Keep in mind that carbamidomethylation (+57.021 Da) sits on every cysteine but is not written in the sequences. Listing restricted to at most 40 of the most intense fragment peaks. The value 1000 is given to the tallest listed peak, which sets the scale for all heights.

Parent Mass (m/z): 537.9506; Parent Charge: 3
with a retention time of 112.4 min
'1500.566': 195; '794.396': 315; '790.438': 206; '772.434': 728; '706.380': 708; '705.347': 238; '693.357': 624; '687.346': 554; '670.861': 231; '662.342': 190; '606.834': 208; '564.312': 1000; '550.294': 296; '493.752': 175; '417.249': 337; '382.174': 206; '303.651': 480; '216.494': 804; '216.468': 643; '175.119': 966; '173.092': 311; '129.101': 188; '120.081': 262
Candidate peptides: no reliable match

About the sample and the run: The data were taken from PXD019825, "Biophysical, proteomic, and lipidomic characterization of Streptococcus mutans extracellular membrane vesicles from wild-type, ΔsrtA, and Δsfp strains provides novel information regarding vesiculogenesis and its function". In terms of species, the sample is from Streptococcus mutans serotype C. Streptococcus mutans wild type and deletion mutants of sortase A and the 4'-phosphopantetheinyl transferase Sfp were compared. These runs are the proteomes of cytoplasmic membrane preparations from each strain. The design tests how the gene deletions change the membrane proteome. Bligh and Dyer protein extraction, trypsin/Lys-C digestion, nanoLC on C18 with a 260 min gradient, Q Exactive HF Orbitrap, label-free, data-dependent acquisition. Recorded for this sample: material: cytoplasmic membrane; medium: Terleckyj defined medium; genotype: sfp deletion. Enzyme used for proteolysis: trypsin. MS instrument: Q Exactive HF.